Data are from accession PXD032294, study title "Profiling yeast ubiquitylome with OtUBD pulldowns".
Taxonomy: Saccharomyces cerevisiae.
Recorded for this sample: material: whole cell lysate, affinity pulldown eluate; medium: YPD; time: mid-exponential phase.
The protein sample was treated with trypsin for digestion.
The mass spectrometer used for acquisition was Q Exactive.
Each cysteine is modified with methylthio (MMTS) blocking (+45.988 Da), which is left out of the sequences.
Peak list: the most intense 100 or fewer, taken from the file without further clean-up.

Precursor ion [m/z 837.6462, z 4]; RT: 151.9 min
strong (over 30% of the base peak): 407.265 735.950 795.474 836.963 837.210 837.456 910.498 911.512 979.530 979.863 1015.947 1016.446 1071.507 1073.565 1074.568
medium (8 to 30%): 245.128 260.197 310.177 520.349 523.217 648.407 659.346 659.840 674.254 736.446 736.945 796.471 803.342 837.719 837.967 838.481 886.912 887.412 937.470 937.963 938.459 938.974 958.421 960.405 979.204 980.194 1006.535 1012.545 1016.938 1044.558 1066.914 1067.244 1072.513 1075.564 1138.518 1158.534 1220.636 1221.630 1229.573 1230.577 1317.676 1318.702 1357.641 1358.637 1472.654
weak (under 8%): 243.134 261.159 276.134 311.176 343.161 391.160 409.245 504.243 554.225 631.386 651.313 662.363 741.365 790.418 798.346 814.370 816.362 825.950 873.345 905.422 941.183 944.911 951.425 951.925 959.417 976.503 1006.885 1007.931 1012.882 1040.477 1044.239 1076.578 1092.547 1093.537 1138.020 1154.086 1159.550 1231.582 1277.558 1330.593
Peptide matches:
#1 AAAEETNRDISAQDKGDEEPFYDFQIFIK [0.99]
Calculated mass: 3346.5630 Da | Share of listed intensity explained: 46% | Bonds covered: 18 of 28 | Residues whose order the peaks leave open: A1-E4, E5-D9, K15-D17, I28-K29
Identified fragments:
int. PF	245.128
y2	260.197
int. IF	261.159
int. FQ	276.134
b4	343.161
int. DFQ	391.160
y3	407.265
int. DFQI	504.243
y4	520.349
int. PFYD	523.217
int. YDFQ	554.225
y5-NH3	631.386
y5	648.407
y10++	659.346
y6	795.474
y6 M+1	796.471
int. PFYDFQ	798.346
b17++	886.912
b17++ M+1	887.412
y7	910.498
b18++	951.425
b18++ M+1	951.925
b9	958.421
b9 M+1	959.417
b19++	1015.947
b19++ M+1	1016.446
b10	1071.507
b10 M+1	1072.513
y8	1073.565
y8 M+1	1074.568
y8 M+2	1075.564
b11	1158.534
y9	1220.636
y9 M+1	1221.630
b12	1229.573
b12 M+1	1230.577
b12 M+2	1231.582
y10	1317.676
b13	1357.641
b13 M+1	1358.637
b14	1472.654